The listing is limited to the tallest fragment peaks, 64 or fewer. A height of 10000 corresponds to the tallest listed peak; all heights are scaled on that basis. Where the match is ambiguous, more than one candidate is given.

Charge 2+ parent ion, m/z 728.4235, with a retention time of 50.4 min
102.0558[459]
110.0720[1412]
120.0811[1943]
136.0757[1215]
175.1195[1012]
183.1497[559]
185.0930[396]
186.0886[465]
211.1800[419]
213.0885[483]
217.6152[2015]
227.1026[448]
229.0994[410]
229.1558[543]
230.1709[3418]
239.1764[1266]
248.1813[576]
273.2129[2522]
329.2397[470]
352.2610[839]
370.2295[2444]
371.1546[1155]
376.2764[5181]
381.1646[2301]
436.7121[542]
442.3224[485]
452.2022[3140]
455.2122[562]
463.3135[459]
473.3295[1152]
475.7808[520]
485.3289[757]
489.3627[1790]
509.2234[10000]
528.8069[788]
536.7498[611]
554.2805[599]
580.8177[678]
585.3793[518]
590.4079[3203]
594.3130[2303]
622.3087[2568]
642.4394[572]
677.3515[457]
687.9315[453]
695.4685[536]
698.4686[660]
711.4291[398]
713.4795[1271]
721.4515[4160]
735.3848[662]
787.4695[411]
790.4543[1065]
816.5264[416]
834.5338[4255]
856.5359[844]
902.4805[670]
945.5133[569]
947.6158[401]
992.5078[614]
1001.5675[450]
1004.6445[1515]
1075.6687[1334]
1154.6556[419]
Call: [TMT6plex]-C[Trioxidation]AGLLMTLK[TMT6plex] - highly likely
Modifications: a TMT 6/10/11-plex tag on the N-terminus, trioxidation on C1 and a TMT 6/10/11-plex tag on K9 | Calculated mass: 1454.8243 Da | Precursor error: +5.6 ppm | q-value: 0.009 | From protein: Argininosuccinate lyase (Asl, P20673) | Order taken from the database: none
Peak labels:
ion	m/z
cleaved tag	230.1709
y1	376.2764
b1	381.1646
b2	452.2022
y2	489.3627
b3	509.2234
y3	590.4079
a4	594.3130
b4	622.3087
y4	721.4515
b5	735.3848
y5-18	816.5264
y5	834.5338
y6	947.6158
y7	1004.6445
y8	1075.6687

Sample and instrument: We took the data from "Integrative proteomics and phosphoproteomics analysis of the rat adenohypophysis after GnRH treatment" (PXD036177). The biological source of the sample is Rattus norvegicus. The sample: material: adenohypophysis; multiplexed conditions: negative control and GnRH (gonadorelin) treated. Protease used: trypsin. Recorded with HCD fragmentation (instrument: Q Exactive HF).